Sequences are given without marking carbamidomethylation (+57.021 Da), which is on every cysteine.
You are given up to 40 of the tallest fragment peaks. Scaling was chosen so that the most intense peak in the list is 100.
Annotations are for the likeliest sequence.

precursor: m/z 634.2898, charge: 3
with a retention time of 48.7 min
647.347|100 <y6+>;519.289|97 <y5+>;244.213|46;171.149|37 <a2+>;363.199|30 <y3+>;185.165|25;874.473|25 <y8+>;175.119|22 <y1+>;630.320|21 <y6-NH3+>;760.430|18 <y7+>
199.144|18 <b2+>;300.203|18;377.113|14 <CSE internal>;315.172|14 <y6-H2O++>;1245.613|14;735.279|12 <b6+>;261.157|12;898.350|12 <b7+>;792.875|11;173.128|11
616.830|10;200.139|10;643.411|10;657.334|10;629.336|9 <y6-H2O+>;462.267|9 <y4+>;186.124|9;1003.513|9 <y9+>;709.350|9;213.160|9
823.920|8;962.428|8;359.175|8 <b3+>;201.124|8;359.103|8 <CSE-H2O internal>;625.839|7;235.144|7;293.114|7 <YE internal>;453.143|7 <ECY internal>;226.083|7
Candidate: VVCSECYENIQGVSTR (high)
PTMs: only the fixed ones
Theoretical neutral mass: 1899.8455 Da
Explained intensity: 66%
Cleavages seen: 11 of 15
From protein: Gal/GalNAc lectin subunit Igl2 (EHI_065330, C4M6L0)
Location: 572-587
Taxon: Entamoeba histolytica
Residues whose order the peaks leave open: S4-C6, S14-T15

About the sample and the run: Species sampled: Entamoeba histolytica HM-1:IMSS. Conditions of this sample: strain: HM-1:IMSS; material: trophozoites; genotype: empty vector (pEhEx-HA mock); treatment: DSP crosslinking; medium: BIS medium; extract: anti-HA co-immunoprecipitation eluate. The proteins had been digested by trypsin. The spectra were recorded on Orbitrap Fusion Lumos.